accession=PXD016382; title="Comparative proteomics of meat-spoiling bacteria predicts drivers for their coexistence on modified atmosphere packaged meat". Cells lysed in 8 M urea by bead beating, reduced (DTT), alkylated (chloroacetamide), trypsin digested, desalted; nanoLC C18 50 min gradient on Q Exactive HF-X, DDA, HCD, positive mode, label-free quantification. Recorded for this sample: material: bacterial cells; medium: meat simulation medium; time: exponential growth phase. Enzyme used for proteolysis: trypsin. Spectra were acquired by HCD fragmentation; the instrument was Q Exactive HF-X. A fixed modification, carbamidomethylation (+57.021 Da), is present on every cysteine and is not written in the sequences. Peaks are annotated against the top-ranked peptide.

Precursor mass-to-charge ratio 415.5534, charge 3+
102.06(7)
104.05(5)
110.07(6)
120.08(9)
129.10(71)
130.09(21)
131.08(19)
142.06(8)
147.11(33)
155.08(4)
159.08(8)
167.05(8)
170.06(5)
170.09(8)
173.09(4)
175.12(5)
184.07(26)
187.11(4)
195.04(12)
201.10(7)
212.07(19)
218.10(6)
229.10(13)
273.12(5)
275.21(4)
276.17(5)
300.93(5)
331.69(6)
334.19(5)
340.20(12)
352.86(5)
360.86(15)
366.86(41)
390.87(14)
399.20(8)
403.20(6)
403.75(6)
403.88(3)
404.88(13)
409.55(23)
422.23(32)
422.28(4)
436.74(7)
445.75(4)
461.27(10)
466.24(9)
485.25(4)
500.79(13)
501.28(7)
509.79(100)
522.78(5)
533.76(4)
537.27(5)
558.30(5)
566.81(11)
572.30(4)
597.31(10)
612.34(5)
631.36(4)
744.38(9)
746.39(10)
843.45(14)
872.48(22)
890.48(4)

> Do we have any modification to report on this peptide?
No reportable modification.

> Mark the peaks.
- 147.11: y1
- 537.27: y4
- 466.24: y7^2
- 522.78: y8^2
- 558.30: y9^2
- 129.10: y1-H2O
- 130.09: y1-NH3
- 403.20: b7-H2O^2
- 102.06: a1
- 173.09: a2
- 409.55: precursor-H2O^3
- 110.07: imm. H
- 120.08: imm. F

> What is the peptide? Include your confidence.
EAIKEHDFQK
Chance of being right: 0.99
Close rivals: none found